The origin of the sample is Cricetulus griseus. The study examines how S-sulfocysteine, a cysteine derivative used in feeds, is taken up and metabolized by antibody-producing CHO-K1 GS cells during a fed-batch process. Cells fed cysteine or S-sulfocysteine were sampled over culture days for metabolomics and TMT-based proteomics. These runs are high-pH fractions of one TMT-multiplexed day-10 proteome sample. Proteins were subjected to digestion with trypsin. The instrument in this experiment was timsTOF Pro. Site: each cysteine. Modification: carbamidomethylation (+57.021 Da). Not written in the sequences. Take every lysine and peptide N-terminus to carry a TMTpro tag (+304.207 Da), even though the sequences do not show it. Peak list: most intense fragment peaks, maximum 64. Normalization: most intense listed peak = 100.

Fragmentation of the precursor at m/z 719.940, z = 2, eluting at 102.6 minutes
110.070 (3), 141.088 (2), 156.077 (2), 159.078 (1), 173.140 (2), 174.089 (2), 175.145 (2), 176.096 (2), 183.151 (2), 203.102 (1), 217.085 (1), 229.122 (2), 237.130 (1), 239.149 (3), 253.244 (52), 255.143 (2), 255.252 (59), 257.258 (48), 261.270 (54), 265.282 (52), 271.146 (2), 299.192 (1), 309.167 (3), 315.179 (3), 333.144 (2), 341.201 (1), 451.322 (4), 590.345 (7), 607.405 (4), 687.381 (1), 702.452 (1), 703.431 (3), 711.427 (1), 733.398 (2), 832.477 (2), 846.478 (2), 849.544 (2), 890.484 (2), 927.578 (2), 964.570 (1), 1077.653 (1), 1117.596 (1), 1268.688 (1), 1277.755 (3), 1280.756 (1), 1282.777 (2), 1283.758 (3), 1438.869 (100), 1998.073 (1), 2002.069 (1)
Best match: GLDIEGVK
How sure: fairly high
Stretches of unproven order: G6-V7
Peak assignments: 590.345 is b3, 607.405 is y3, 451.322 is y1, 703.431 is b4, 849.544 is y5, 832.477 is b5, 711.427 is p-NH3 2+, 964.570 is y6, 1077.653 is y7